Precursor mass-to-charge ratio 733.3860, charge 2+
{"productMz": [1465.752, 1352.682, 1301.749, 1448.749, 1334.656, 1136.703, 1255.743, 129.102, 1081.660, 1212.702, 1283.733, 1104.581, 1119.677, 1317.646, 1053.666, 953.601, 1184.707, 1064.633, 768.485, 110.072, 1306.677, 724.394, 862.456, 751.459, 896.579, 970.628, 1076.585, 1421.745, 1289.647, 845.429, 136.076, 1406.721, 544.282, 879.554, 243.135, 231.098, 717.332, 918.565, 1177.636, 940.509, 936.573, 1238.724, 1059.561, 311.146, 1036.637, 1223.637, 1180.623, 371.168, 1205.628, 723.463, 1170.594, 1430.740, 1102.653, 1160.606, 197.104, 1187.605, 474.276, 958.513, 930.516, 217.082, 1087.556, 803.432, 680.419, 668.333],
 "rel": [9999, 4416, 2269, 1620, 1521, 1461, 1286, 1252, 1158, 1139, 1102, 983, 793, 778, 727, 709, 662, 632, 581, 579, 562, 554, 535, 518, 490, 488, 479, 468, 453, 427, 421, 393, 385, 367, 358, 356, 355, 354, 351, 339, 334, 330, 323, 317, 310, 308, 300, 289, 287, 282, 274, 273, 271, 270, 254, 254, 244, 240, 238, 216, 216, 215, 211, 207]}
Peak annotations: 1180.623 y9; 862.456 b6; 1104.581 b8 +IE; 1205.628 b9 +T; 243.135 y2-18; 717.332 b5-17; 845.429 b6-17; 958.513 b7-17; 1087.556 b8-17; 544.282 b8-17^2; 1317.646 b10-17; 1076.585 a8; 1177.636 a9; 136.076 imm Y
Interpretation: REYREKIETEL
Match probability: 0.99
Also possible: none close
Mods: none
Formula: C63H104N18O22
Backbone bonds with an ion: 4 of 10
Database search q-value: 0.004
Protein's organism: Homo sapiens
Residues the ladder does not order: R1-E2, Y3-K6, I7-E8, E10-L11

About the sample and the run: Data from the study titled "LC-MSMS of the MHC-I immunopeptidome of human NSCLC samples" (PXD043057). The specimen is from Homo sapiens. Recorded for this sample: material: lung tumor tissue; clinical group: non-small cell lung carcinoma; extract: MHC class I immunoprecipitation (W6/32), eluted peptides. No protease was used to prepare these peptides. Acquisition was done on orbitrap.